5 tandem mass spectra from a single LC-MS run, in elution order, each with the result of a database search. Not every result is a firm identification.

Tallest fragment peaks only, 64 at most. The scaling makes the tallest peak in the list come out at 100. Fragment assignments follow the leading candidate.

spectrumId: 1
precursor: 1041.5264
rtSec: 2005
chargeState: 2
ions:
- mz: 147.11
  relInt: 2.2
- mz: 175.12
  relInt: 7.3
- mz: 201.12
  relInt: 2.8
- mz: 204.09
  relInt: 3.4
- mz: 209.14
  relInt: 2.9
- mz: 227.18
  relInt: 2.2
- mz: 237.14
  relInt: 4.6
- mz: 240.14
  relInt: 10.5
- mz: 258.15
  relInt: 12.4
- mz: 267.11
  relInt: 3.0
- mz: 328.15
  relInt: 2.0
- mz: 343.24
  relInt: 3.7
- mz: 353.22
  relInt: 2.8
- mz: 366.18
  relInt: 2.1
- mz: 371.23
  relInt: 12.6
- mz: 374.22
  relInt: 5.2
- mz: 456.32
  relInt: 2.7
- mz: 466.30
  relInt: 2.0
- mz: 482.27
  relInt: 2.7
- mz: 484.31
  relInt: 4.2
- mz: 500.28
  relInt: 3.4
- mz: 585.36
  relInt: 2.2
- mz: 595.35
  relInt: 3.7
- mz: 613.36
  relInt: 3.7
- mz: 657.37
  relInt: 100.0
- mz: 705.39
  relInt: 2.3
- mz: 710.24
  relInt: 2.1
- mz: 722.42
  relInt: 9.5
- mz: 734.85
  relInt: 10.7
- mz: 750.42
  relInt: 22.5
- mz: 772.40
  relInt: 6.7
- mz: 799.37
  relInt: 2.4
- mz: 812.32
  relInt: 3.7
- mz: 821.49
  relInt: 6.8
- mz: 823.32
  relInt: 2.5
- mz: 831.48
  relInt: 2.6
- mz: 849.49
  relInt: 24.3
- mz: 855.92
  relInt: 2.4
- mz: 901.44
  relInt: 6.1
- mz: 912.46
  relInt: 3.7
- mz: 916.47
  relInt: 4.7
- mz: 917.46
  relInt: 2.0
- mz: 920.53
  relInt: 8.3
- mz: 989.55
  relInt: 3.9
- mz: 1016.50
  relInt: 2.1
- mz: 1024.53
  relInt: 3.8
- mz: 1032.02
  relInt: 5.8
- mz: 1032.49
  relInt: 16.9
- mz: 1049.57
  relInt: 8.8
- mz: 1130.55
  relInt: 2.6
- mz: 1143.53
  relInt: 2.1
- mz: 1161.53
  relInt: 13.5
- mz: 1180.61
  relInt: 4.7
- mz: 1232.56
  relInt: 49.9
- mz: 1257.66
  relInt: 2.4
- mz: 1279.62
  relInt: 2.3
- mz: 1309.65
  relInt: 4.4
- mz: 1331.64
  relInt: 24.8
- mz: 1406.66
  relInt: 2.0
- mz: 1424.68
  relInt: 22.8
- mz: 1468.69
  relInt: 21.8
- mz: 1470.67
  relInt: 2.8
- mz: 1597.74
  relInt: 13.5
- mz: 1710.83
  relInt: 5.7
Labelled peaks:
y1+ +R	175.12
y4+ +GAA	374.22
y7+ +PSV	657.37
y8+ +D	772.40
y9+ +E	901.44
y10+ +M	1032.49
y11+ +E	1161.53
y12+ +A	1232.56
y13+ +V	1331.64
y14+ +H	1468.69
y14++	734.85
y15+ +E	1597.74
y15++	799.37
y16+ +L	1710.83
y16++	855.92
y17++ +L	912.46
b3+ +GSI	258.15
b4+ +L	371.23
b5+ +L	484.31
b6+ +E	613.36
b7+ +H	750.42
b8+ +V	849.49
b9+ +A	920.53
b10+ +E	1049.57
b11+ +M	1180.61
b12+ +E	1309.65
b13+ +D	1424.68
b3-H2O+	240.14
b4-H2O+	353.22
b5-H2O+	466.30
b6-H2O+	595.35
b8-H2O+	831.48
b13-H2O+	1406.66
a4+	343.24
a5+	456.32
a6+	585.36
a7+	722.42
a8+	821.49
precursor-H2O++	1032.02
int SI	201.12
int HV-CO	209.14
int IL	227.18
int HV	237.14
int EH	267.11
int EHV	366.18
Ranked matches:
  GSILLEHVAEMEDPSVGAAR with an M+1 precursor (confidence 99%)
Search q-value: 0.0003
From protein: Hexokinase-3 (HK3, F6Z3G9)
Taxon: Equus caballus

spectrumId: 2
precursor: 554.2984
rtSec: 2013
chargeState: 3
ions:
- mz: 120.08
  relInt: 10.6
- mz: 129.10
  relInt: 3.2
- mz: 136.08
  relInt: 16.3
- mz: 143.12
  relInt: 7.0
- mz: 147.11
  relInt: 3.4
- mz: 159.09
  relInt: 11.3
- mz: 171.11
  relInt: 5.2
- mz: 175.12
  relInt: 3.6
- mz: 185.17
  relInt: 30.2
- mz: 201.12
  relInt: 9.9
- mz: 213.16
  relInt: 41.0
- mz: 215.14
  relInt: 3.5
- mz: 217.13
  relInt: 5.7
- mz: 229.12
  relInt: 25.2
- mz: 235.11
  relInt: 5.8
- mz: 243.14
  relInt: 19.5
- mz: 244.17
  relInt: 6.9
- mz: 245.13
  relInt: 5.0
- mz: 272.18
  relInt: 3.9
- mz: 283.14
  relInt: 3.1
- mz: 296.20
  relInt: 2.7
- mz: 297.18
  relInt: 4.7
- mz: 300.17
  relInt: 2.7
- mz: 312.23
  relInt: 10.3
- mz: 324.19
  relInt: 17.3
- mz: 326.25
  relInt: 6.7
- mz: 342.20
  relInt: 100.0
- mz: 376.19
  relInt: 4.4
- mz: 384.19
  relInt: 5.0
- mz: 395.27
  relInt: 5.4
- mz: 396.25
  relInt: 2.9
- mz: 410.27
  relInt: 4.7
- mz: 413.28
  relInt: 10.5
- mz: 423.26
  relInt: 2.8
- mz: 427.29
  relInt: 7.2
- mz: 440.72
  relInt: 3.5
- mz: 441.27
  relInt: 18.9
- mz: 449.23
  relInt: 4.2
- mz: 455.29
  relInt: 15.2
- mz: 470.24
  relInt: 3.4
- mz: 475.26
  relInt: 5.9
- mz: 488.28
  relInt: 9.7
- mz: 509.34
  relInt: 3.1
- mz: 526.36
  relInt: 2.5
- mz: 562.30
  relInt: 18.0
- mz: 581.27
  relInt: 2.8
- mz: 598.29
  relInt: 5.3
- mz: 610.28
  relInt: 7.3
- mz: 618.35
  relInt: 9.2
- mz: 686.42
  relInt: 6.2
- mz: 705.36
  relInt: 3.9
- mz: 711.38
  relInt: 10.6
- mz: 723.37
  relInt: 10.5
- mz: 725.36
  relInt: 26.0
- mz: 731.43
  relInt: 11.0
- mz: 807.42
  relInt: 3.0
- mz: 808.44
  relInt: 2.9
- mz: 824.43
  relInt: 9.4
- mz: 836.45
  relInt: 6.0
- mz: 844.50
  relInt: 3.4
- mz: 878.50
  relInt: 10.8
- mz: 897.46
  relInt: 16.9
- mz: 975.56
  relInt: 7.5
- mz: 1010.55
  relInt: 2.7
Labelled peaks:
y1+ +K	147.11
y6+	723.37
y7+ +I	836.45
y1-H2O+	129.10
y6-H2O+	705.36
b7-H2O+	807.42
immonium F	120.08
immonium Y	136.08
Ranked matches:
  KSGK[Carbamidomethyl]GFYIYQEGVK (confidence 20%)
  K[Carbamidomethyl]SGKGFYIYQEGVK (confidence 15%)
  another sequence or form (confidence 65%)

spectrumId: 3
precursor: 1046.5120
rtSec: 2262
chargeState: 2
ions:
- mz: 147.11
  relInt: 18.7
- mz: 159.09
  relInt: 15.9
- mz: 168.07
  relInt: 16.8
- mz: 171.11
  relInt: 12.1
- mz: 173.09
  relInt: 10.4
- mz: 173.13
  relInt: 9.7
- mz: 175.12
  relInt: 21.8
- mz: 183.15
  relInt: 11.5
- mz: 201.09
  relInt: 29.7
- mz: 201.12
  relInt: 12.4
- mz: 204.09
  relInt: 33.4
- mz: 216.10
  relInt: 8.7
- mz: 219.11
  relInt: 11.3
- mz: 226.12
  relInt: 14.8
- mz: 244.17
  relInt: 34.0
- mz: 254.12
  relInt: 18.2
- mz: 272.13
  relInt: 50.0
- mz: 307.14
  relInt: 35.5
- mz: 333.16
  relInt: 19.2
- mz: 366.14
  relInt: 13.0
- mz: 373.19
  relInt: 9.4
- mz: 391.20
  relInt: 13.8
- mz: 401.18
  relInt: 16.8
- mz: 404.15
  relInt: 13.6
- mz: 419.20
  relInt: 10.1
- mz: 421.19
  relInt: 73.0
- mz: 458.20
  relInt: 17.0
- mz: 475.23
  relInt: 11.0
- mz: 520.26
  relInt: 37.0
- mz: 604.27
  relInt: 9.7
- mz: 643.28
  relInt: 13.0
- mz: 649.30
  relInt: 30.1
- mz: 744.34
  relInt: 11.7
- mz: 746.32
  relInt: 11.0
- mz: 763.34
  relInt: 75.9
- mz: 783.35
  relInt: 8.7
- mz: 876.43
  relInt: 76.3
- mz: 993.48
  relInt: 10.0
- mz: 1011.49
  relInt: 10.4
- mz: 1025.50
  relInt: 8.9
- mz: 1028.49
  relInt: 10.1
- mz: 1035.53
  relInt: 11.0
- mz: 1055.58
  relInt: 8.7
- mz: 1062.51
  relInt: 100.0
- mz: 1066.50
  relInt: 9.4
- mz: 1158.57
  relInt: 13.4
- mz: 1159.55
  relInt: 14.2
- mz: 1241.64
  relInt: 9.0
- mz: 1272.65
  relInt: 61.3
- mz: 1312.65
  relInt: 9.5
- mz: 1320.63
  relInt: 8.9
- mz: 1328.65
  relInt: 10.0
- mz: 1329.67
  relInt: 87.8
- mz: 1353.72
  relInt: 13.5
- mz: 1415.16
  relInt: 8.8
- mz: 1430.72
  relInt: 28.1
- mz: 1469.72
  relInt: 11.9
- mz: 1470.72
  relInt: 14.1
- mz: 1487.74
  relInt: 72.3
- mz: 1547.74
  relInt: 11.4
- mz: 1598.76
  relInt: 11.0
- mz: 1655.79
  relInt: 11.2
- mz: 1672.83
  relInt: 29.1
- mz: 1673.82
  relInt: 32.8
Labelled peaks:
y1+ +K	147.11
y2+ +C[Carbamidomethyl]	307.14
y3+ +N	421.19
y4+ +V	520.26
y5+ +E	649.30
y6+ +N	763.34
y7+ +L	876.43
y8+ +W	1062.51
y10+ +PI	1272.65
y11+ +G	1329.67
y12+ +T	1430.72
y13+ +G	1487.74
y15+ +GQ	1672.83
b2+ +EA	201.09
b3+ +A	272.13
b4+ +F	419.20
b6+ +GQ	604.27
y6-NH3+	746.32
y9-NH3+	1158.57
y11-NH3+	1312.65
y13-H2O+	1469.72
y13-NH3+	1470.72
y14-NH3+	1598.76
y15-NH3+	1655.79
b3-H2O+	254.12
b4-H2O+	401.18
b5-H2O+	458.20
b8-H2O+	744.34
b11-H2O+	1011.49
a2+	173.09
a4+	391.20
int GTG	216.10
int AF	219.11
int FGQ	333.16
immonium W	159.09
y15+ M+1	1673.82
Ranked matches:
  EAAFGQGTGPIWLNEVNC[Carbamidomethyl]K with an M+1 precursor (confidence 99%)
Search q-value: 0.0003
From protein: Scavenger receptor cysteine-rich type 1 protein M130 (CD163, A0A9L0SDX4)
Taxon: Equus caballus

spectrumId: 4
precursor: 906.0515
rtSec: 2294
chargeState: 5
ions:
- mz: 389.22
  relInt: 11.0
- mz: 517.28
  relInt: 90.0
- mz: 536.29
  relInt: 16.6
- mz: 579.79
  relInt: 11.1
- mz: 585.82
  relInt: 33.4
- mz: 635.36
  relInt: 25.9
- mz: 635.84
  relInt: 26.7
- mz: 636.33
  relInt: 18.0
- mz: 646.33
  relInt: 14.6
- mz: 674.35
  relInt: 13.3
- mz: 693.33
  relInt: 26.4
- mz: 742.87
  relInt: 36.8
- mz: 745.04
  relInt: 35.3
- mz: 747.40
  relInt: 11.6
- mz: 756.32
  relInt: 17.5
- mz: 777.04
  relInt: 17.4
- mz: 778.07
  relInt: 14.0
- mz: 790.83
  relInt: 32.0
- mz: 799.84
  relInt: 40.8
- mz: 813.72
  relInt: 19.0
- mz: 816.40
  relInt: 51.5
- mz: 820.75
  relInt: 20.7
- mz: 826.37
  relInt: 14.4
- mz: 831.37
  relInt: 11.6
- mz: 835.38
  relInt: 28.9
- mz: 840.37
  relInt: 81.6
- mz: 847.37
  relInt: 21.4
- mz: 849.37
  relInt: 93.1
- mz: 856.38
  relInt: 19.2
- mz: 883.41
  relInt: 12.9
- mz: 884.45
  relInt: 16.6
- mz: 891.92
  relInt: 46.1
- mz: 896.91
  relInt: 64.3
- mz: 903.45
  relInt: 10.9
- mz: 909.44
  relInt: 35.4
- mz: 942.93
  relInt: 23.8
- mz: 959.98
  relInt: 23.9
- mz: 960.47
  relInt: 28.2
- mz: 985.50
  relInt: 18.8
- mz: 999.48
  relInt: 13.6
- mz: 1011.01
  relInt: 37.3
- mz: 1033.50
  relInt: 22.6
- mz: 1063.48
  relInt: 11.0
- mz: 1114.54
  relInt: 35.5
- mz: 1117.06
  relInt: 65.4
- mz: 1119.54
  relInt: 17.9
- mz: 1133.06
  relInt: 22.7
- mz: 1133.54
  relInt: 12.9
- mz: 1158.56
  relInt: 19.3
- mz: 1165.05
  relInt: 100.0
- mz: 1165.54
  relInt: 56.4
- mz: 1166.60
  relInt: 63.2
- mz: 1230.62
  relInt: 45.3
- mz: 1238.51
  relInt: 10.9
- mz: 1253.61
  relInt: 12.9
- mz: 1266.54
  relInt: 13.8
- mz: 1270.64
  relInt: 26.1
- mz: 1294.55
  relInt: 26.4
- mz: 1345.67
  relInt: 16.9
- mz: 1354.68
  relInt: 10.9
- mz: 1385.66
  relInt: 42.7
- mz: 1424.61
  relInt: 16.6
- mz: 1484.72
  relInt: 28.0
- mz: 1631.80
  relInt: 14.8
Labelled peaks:
y8+	884.45
y9+ +T	985.50
y10+ +E	1114.54
y12+ +GV	1270.64
y13+ +D	1385.66
y13++	693.33
y14+ +V	1484.72
y14++	742.87
y15+ +F	1631.80
y15++	816.40
y16++ +W	909.44
y18++ +FT	1033.50
b9++	536.29
b10++ +V	585.82
b11++ +V	635.36
b18++	1011.01
b18+++	674.35
b20++ +PD	1117.06
b20+++	745.04
b21++ +V	1166.60
b21+++	778.07
b22++ +Q	1230.62
b22+++	820.75
b24++ +FT	1354.68
b24+++	903.45
y12-NH3+	1253.61
b24-H2O++	1345.67
Ranked matches:
  ISRKPEVTC[Carbamidomethyl]VVVDLGHDDPDVQFTWFVDGVETHTATTEPK with an M+1 precursor (confidence 90%)
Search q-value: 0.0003
From protein: Immunoglobulin heavy constant mu (IGHM, H9GZQ9)
Taxon: Equus caballus

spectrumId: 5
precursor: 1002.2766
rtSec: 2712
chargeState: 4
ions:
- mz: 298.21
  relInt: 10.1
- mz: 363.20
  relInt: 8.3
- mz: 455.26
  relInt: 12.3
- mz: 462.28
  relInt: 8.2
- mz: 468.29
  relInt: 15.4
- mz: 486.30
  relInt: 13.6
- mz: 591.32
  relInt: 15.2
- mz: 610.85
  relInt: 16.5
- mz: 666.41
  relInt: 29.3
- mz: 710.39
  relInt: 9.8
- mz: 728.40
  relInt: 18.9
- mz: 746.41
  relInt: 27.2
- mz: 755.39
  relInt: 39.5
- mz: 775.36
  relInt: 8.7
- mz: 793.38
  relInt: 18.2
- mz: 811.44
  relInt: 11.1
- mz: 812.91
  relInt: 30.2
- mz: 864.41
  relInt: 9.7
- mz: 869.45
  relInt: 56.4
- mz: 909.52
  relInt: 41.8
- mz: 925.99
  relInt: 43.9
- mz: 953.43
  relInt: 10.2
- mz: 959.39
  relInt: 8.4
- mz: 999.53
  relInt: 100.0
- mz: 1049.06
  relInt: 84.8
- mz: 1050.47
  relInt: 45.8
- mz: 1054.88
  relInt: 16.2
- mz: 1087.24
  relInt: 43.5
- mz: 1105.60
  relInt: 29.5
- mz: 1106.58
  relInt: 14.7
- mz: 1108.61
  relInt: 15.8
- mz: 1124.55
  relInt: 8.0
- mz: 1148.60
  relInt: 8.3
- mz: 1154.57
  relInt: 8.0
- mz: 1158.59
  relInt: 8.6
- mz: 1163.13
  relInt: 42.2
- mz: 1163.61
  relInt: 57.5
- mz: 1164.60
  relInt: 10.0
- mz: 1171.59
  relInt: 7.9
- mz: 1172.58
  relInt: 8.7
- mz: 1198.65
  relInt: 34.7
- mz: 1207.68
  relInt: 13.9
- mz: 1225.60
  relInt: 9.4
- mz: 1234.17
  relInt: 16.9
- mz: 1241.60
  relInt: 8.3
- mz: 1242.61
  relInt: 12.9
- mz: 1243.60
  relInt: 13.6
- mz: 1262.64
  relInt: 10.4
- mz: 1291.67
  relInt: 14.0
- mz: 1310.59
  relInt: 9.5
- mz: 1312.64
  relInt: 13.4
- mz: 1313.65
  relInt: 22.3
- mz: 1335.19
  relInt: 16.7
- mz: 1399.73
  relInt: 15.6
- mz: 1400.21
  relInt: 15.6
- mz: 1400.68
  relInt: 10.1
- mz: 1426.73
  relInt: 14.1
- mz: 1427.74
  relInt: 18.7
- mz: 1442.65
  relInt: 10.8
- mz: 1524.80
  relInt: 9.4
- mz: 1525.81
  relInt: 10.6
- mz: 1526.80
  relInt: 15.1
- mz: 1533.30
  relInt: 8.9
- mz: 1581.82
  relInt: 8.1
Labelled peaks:
y6+	666.41
y11++	610.85
y14++ +SSD	755.39
y15++ +D	812.91
y16++ +I	869.45
y17++ +L	925.99
y18++ +F	999.53
y19++ +V	1049.06
y20++ +I	1105.60
y21++ +D	1163.13
y22++ +A	1198.65
y23++ +A	1234.17
y24++ +D	1291.67
y25++ +S	1335.19
y26++ +E	1399.73
y29++ +PAV	1533.30
y30++ +P	1581.82
y30+++	1054.88
y31+++ +P	1087.24
b3+ +ILA	298.21
b5+ +ST	486.30
b7+ +PY	746.41
b11+	1108.61
b12+ +V	1207.68
b5-H2O+	468.29
b7-H2O+	728.40
int PPPA	363.20
int PPPAV	462.28
int PPPAVE	591.32
Ranked matches:
  ILASTPYPPPAVESDAADIVFLIDSSDSVRPDGIAHIR with an M+1 precursor (confidence 99%)
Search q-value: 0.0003
From protein: Collagen alpha-3(VI) chain (COL6A3, A0A5F5PTP6)
Taxon: Equus caballus

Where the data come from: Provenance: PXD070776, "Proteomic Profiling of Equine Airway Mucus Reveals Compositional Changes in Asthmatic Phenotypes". Sample source (organism): Equus caballus. Protease: trypsin. MS instrument: Q Exactive HF | fragmentation: HCD.